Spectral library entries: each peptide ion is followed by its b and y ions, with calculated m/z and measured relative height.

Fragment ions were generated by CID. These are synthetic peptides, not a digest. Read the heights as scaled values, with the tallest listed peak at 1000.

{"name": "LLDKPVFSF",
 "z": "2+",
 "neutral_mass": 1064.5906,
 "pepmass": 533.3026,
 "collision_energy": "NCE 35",
 "data": {"166.086": [209, "y1"], "227.175": [246, "b2"], "235.652": [8, "b4^2+"], "253.118": [278, "y2"], "284.179": [3, "b5^2+"], "342.202": [90, "b3"], "400.187": [108, "y3"], "407.247": [33, "b7^2+"], "420.219": [45, "y7^2+"], "450.763": [735, "b8^2+"], "470.297": [55, "b4"], "476.761": [32, "y8^2+"], "499.255": [7, "y4"], "596.308": [97, "y5"], "666.419": [186, "b6"], "724.403": [93, "y6"], "813.487": [459, "b7"], "839.430": [1000, "y7"], "900.519": [425, "b8"], "952.514": [46, "y8"]}}

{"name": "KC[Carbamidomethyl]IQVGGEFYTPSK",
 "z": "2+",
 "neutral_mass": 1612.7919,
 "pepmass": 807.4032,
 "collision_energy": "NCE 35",
 "data": {"234.145": [19, "y2"], "289.133": [50, "b2"], "331.198": [439, "y3"], "372.197": [3, "b7^2+"], "402.217": [147, "b3"], "432.245": [159, "y4"], "436.213": [2, "y7^2+"], "464.724": [2, "y8^2+"], "493.235": [2, "y9^2+"], "510.253": [11, "b9^2+"], "530.276": [34, "b4"], "542.769": [5, "y10^2+"], "595.309": [91, "y5"], "606.798": [10, "y11^2+"], "629.344": [356, "b5"], "642.308": [12, "b11^2+"], "663.340": [3, "y12^2+"], "686.365": [46, "b6"], "690.834": [8, "b12^2+"], "734.350": [74, "b13^2+"], "742.377": [189, "y6"], "743.356": [214, "y13^2+"], "743.387": [214, "b7"], "871.420": [32, "y7"], "872.429": [104, "b8"], "928.441": [146, "y8"], "985.463": [1000, "y9"], "1019.498": [83, "b9"], "1084.531": [423, "y10"], "1182.561": [187, "b10"], "1212.589": [265, "y11"], "1283.609": [641, "b11"], "1325.674": [304, "y12"], "1380.662": [5, "b12"], "1467.694": [60, "b13"], "1485.704": [267, "y13"]}}

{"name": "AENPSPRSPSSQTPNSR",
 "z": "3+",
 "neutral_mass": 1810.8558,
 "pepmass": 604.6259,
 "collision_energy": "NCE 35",
 "data": {"175.119": [1, "y1"], "201.087": [42, "b2"], "237.127": [2, "y4^2+"], "262.151": [1, "y2"], "287.651": [10, "y5^2+"], "315.130": [80, "b3"], "376.194": [3, "y3"], "376.688": [3, "b7^2+"], "395.196": [7, "y7^2+"], "412.183": [6, "b4"], "420.204": [1, "b8^2+"], "438.712": [2, "y8^2+"], "468.730": [3, "b9^2+"], "473.247": [71, "y4"], "487.239": [8, "y9^2+"], "512.246": [7, "b10^2+"], "530.755": [2, "y10^2+"], "555.762": [13, "b11^2+"], "574.294": [31, "y5"], "596.267": [25, "b6"], "608.805": [1, "y11^2+"], "619.792": [24, "b12^2+"], "657.331": [72, "y12^2+"], "670.315": [76, "b13^2+"], "700.847": [64, "y13^2+"], "702.353": [15, "y6"], "749.374": [1000, "y14^2+"], "752.369": [4, "b7"], "775.863": [2, "b15^2+"], "789.385": [5, "y7"], "806.395": [396, "y15^2+"], "819.379": [1, "b16^2+"], "839.401": [4, "b8"], "870.917": [2, "y16^2+"], "876.417": [186, "y8"], "936.453": [1, "b9"], "973.470": [2, "y9"], "1023.485": [6, "b10"], "1060.502": [1, "y10"], "1110.517": [3, "b11"], "1238.576": [1, "b12"], "1339.624": [1, "b13"]}}

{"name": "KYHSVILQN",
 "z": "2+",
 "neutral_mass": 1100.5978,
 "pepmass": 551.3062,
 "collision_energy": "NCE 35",
 "data": {"261.119": [135, "y2"], "292.166": [60, "b2"], "308.166": [6, "b5^2+"], "364.708": [34, "b6^2+"], "374.203": [190, "y3"], "421.250": [156, "b7^2+"], "429.224": [340, "b3"], "485.279": [1000, "b8^2+"], "487.259": [200, "y8^2+"], "487.287": [200, "y4"], "516.257": [84, "b4"], "586.356": [44, "y5"], "615.325": [317, "b5"], "673.388": [70, "y6"], "728.409": [525, "b6"], "810.447": [79, "y7"], "841.493": [438, "b7"], "969.552": [99, "b8"], "973.510": [248, "y8"]}}

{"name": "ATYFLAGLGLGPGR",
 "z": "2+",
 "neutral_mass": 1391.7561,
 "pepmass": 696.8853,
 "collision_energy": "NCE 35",
 "data": {"232.140": [6, "y2"], "329.193": [378, "y3"], "335.206": [1, "y7^2+"], "336.155": [15, "b3"], "363.716": [1, "y8^2+"], "386.215": [963, "y4"], "399.235": [3, "y9^2+"], "483.224": [46, "b4"], "499.299": [314, "y5"], "529.311": [20, "y11^2+"], "556.320": [1000, "y6"], "596.308": [142, "b5"], "610.843": [146, "y12^2+"], "661.367": [21, "y13^2+"], "667.345": [270, "b6"], "669.404": [238, "y7"], "724.366": [86, "b7"], "726.426": [716, "y8"], "797.463": [483, "y9"], "837.451": [490, "b8"], "894.472": [249, "b9"], "910.547": [189, "y10"], "1007.556": [614, "b10"], "1057.615": [84, "y11"], "1064.578": [387, "b11"], "1161.630": [8, "b12"], "1218.652": [40, "b13"], "1220.679": [17, "y12"], "1321.726": [1, "y13"]}}

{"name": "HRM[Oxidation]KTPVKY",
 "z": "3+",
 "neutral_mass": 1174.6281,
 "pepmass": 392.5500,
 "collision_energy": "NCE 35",
 "data": {"182.081": [494, "y1"], "205.126": [5, "y3^2+"], "221.105": [41, "b3^2+"], "253.652": [123, "y4^2+"], "285.152": [492, "b4^2+"], "294.167": [75, "b2"], "304.176": [152, "y5^2+"], "310.176": [108, "y2"], "335.676": [227, "b5^2+"], "384.203": [113, "b6^2+"], "409.245": [10, "y3"], "433.737": [622, "b7^2+"], "441.203": [7, "b3"], "441.741": [7, "y7^2+"], "497.784": [1000, "b8^2+"], "506.297": [787, "y4"], "569.298": [99, "b4"], "607.345": [14, "y5"], "670.345": [32, "b5"], "735.440": [9, "y6"], "866.466": [57, "b7"]}}